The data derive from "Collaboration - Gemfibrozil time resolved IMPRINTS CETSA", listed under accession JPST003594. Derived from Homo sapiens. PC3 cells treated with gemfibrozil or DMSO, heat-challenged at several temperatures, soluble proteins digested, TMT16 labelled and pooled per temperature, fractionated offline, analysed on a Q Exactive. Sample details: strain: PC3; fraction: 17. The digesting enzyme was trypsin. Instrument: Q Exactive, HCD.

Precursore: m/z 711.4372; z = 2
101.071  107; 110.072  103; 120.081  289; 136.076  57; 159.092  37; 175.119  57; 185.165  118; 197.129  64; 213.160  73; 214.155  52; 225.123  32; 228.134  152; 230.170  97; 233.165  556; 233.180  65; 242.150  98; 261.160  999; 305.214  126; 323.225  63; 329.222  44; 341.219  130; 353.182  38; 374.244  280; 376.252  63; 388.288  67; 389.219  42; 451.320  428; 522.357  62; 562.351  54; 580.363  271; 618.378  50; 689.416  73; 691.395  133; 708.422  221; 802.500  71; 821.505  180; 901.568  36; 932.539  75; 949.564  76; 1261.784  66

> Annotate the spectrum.
261.160 is b2, 233.165 is a2, 451.320 is y1, 120.081 is Imm-F, 374.244 is b3, 580.363 is y2, 708.422 is y3, 821.505 is y4, 228.134 is int VQ, 691.395 is y3-17, 341.219 is int LVQ, 305.214 is intact tag, 185.165 is int LV-28, 101.071 is Imm-Q, 242.150 is int QL, 949.564 is y5, 932.539 is y5-17, 213.160 is int LV, 562.351 is y2-18, 214.155 is int QL-28

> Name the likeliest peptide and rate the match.
LFLVQLQEK[TMTpro]
Confidence in the match: 0.99

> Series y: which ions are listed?
y1, y2, y3, y4 and y5.

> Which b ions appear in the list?
b2 and b3.